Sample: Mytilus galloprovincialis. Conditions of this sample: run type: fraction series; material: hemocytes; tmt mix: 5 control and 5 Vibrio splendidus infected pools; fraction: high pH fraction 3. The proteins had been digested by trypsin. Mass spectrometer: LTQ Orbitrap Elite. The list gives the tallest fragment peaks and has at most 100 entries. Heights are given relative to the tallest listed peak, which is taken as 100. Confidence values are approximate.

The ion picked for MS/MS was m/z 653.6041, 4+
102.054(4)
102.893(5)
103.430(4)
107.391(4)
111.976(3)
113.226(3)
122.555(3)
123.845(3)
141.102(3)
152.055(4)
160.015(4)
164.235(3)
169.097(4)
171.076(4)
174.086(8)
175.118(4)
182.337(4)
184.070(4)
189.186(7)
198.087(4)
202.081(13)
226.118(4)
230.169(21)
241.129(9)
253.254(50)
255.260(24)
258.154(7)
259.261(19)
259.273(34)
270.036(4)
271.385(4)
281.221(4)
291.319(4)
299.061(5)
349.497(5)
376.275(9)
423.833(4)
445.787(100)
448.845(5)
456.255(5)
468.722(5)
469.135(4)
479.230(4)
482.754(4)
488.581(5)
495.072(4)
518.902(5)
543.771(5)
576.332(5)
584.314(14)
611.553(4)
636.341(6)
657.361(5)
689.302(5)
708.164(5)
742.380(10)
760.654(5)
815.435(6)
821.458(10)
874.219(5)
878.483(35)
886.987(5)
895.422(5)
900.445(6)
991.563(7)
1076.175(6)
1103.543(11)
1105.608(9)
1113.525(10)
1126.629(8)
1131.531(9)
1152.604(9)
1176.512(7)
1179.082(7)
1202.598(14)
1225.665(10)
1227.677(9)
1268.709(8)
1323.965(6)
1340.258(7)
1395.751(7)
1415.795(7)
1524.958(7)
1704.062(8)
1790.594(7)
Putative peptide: TRPTQTGTGSGSVTSTETEK[TMT6plex]K[TMT6plex]
P(correct): 90%
Other possibilities: nothing close
Elemental formula: C102[13C]8H189N29[15N]2O41; Bond coverage: 7 of 20; From protein: Uncharacterized protein (MGAL_10B054671, A0A8B6E647); Protein positions: 1099-1119
Annotation:
tag ion	230.17
b5+	584.31
a12+	1103.54
b7+	742.38
b12-H2O+	1113.53
b12+	1131.53
b2-NH3+	241.13
y1+	376.28
b2+	258.15
b9+	900.45
b4+	456.26
Imm-E	102.05